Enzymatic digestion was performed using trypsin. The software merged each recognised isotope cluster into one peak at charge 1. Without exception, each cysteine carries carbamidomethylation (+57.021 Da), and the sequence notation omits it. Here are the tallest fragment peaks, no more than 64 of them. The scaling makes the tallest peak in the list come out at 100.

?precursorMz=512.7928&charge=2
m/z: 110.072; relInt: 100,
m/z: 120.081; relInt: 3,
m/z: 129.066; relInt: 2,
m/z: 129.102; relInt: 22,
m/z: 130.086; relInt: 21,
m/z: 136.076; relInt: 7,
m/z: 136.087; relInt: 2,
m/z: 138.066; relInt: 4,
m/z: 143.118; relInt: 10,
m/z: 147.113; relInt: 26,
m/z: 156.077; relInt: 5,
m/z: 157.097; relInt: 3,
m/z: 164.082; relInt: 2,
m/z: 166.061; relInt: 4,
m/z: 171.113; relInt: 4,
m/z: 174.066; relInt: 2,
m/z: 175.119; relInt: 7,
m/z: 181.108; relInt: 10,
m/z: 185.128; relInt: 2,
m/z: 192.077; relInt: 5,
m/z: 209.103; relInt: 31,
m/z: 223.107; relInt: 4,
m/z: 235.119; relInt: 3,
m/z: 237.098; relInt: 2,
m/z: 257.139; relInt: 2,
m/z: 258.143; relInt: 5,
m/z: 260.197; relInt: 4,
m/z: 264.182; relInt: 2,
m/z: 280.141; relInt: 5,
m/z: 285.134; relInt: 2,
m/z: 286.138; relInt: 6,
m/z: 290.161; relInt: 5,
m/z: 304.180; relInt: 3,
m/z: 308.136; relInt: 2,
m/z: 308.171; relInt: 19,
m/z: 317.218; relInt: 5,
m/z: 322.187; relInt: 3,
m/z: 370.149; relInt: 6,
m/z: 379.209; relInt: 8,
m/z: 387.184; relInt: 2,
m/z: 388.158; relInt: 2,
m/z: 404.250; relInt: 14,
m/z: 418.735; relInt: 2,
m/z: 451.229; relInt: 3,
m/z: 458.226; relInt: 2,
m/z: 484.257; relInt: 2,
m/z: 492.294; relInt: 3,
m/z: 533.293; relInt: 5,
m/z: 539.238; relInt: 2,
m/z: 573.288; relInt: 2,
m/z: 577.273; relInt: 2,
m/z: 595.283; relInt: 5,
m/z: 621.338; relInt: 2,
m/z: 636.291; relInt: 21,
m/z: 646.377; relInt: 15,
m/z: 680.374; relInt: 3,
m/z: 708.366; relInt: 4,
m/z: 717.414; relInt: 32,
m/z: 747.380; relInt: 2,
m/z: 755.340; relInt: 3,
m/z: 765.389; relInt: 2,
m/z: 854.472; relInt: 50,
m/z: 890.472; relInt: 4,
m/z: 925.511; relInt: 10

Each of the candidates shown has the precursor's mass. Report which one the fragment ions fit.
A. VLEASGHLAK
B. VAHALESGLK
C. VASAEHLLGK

It is B, VAHALESGLK. Matched ions (b and y): 2 for A, 16 for B and 9 for C.

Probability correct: 0.99
Peaks accounted for: imm(H) 110.072, y1-H2O 129.102, y1-NH3 130.086, a2 143.118, y1 147.113, b2 171.113, int(AH-CO) 181.108, int(AL) 185.128, int(AH) 209.103, y5-H2O++ 258.143, y2 260.197, int(AHA) 280.141, b3-H2O 290.161, b3 308.171, y3 317.218, int(HAL) 322.187, b4 379.209, int(LESG) 387.184, y4 404.250, y8-H2O++ 418.735, int(HALE) 451.229, b5 492.294, y5 533.293, b6 621.338, y6 646.377, a7 680.374, b7 708.366, y7 717.414, b8-H2O 747.380, b8 765.389, y8 854.472, y9 925.511